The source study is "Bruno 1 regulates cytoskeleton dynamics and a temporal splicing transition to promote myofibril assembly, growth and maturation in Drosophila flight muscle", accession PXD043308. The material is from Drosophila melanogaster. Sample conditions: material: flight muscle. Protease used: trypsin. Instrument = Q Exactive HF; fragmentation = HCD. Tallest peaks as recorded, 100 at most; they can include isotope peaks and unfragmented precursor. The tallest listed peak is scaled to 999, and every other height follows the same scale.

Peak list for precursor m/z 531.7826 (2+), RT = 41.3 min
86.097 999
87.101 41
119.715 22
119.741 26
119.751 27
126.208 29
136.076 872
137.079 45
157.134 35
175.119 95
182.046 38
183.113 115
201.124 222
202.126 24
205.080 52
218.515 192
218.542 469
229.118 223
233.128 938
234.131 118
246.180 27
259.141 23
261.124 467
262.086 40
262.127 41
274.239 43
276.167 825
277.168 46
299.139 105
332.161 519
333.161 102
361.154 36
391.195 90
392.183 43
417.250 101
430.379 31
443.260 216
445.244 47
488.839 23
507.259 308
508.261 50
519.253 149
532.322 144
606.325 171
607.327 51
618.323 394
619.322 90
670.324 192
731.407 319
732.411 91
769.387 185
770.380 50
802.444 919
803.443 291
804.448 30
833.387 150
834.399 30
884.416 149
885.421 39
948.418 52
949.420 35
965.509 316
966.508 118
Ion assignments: 175.119: y1+ +R; 276.167: y2+ +T; 391.195: y3+ +D; 519.253: y4+ +Q; 618.323: y5+ +V; 731.407: y6+ +I; 802.444: y7+ +A; 965.509: y8+ +Y; 261.124: b2+ +PY; 332.161: b3+ +A; 445.244: b4+ +I; 259.141: y2-NH3+; 769.387: b7-H2O+; 770.380: b7-NH3+; 233.128: a2+; 417.250: a4+; 86.097: imm(L/I); 136.076: imm(Y); 87.101: imm(L/I) isotope; 137.079: imm(Y) isotope; 234.131: a2+ isotope; 262.127: b2+ isotope; 277.168: y2+ isotope; 333.161: b3+ isotope; 619.322: y5+ isotope; 732.411: y6+ isotope; 803.443: y7+ isotope; 804.448: y7+ 2nd isotope; 966.508: y8+ isotope
Proposed peptide: PYAIVQDTR - 0.99
Modifications: none
Elemental formula: C47H75N13O15
Intensity explained: 71%
Protein: Eukaryotic translation elongation factor 2 (eEF2, P13060)
Organism: Drosophila melanogaster
Order not fixed by the main ion series: none